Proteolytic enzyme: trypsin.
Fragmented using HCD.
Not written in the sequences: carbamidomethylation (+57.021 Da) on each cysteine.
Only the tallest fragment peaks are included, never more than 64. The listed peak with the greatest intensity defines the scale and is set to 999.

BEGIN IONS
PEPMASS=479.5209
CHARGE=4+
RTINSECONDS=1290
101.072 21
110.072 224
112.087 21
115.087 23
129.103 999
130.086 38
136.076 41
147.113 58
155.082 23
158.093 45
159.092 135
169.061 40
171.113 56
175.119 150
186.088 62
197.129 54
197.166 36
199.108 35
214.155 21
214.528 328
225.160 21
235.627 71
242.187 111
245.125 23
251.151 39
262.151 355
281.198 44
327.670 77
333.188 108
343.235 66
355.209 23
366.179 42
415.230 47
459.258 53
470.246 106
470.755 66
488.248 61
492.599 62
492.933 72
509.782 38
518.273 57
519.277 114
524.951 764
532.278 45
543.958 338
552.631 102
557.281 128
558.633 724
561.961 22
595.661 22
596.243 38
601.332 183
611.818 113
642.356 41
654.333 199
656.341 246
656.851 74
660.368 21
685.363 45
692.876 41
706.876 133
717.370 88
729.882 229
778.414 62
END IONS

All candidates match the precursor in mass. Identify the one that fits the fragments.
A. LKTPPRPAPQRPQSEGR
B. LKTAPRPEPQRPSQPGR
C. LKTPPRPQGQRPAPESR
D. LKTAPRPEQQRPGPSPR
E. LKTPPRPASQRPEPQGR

Choose C, LKTPPRPQGQRPAPESR.

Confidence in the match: 99%
Peak annotations:
* 524.951 = y14^3
* 558.633 = y15^3
* 262.151 = y2
* 656.341 = y6
* 729.882 = y13-NH3^2
* 601.332 = y16^3
* 175.119 = y1
* 611.818 = y11^2
* 242.187 = b2
* 492.933 = y13^3 isotope
* 343.235 = b3
* 470.755 = y8^2
* 492.599 = y13^3
* 778.414 = y14-NH3^2
* 488.248 = y4
* 171.113 = int(TP-CO)
* 158.093 = y1-NH3
* 199.108 = int(TP)
* 245.125 = y2-NH3
* 112.087 = Imm-R-NH3
* 101.072 = Imm-Q
* 225.160 = b2-NH3
Probably mixed in: ANHEGSWPSHGTR/3 at m/z 479.22, with b2 186.088, y3 333.188, y4 470.246, y5 557.281, b6 596.243, y6 654.333